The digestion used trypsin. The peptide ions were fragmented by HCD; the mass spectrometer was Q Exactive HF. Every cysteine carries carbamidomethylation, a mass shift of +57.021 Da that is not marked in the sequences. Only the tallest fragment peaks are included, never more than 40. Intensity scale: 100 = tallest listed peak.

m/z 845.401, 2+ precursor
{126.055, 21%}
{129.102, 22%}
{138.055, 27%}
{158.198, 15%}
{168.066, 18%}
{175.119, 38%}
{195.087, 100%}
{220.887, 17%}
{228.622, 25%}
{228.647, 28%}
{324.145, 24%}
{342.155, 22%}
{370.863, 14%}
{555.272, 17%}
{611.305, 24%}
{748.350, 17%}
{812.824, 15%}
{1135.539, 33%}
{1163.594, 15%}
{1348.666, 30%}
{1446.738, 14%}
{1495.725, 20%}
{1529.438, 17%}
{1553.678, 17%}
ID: HGFGGVGQTTHGQHNR (90%)
PTMs: none
Formula: C70H104N28O22
Calculated mass: 1688.7880 Da
Intensity explained: 55%
Bond coverage: 6 of 15
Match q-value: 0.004
Neutral mass: 1688.787 Da
Labelled peaks:
- 175.119: y1
- 195.087: b2
- 324.145: b3-18
- 342.155: b3
- 555.272: b6
- 611.305: y5
- 748.350: y6
- 1135.539: y10
- 1348.666: y13
- 1495.725: y14